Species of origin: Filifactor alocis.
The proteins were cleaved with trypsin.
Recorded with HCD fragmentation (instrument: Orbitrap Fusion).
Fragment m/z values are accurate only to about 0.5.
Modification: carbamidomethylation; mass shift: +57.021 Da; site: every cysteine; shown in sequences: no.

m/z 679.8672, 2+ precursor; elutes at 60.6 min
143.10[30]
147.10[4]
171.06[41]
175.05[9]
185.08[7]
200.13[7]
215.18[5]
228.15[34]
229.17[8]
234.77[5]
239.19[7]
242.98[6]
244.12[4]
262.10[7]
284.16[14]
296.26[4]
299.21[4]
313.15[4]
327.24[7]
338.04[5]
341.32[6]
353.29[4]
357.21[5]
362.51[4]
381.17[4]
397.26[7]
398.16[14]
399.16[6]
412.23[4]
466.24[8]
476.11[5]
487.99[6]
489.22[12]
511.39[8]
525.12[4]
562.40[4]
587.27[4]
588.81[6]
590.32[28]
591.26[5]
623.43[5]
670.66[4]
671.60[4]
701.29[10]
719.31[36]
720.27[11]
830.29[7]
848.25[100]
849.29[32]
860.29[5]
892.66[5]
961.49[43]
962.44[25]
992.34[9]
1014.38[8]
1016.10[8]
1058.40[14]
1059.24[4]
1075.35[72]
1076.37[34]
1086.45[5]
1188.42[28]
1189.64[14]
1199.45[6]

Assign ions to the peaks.
175.05 y1, 262.10 y2, 489.22 y4, 590.32 y5, 719.31 y6, 848.25 y7, 961.49 y8, 1075.35 y9, 1188.42 y10, 171.06 b2, 284.16 b3, 398.16 b4, 511.39 b5, 357.21 y3-H2O, 701.29 y6-H2O, 830.29 y7-H2O, 1058.40 y9-NH3, 381.17 b4-NH3, 623.43 b6-NH3, 143.10 a2, 591.26 y5 isotope, 720.27 y6 isotope, 849.29 y7 isotope, 962.44 y8 isotope, 1059.24 y9-NH3 isotope, 1076.37 y9 isotope

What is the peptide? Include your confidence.
AVINIEETNLSR (99%)

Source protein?
Cytosol non-specific dipeptidase (pepD, D6GPZ8), residues 256 to 267.

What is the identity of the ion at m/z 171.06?
What appears at m/z 171.06 is b2, namely the first 2 residues (AV), charge 1+.

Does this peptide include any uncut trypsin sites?
No.

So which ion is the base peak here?
It is y7 at m/z 848.25: the last 7 residues (EETNLSR), charge 1+.